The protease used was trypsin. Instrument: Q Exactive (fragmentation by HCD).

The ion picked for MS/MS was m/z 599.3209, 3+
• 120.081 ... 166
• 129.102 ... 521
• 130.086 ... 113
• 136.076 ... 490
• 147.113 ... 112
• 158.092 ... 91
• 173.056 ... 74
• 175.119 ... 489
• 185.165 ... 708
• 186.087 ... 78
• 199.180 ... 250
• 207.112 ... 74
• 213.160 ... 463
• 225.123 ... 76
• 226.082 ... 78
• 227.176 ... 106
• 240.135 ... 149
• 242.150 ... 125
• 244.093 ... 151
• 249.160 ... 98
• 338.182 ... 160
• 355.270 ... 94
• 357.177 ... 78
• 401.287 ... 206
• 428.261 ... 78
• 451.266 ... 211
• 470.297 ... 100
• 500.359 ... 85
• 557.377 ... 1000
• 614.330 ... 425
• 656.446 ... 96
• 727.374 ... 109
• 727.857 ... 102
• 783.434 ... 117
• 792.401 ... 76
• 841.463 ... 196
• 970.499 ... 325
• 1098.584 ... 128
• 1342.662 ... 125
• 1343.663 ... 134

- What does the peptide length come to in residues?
  The peptide has 14 residues.

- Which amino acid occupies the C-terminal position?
  Arginine, symbol R.

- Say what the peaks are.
  y1 +R 175.119, y2 +Y 338.182, y3 +I 451.266, y4 +Y 614.330, y6 +NL 841.463, y7 +E 970.499, y10 +DEK 1342.662, y12^2 +IQ 792.401, b2 +VL 213.160, y1-17 158.092, a2 185.165, int. LI-28 199.180, int. LI 227.176, int. IQ 242.150, int. QD 244.093, int. IQD 357.177, immonium Y 136.076, y10 M+1 1343.663

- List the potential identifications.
  VLIQDEKENLYIYR
P(correct): 90%

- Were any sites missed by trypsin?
  1 found, after K7.

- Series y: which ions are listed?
  y1, y2, y3, y4, y6, y7, y10 and y12.

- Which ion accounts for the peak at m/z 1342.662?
  m/z 1342.662 represents y10, namely the last 10 residues (DEKENLYIYR), charge 1+.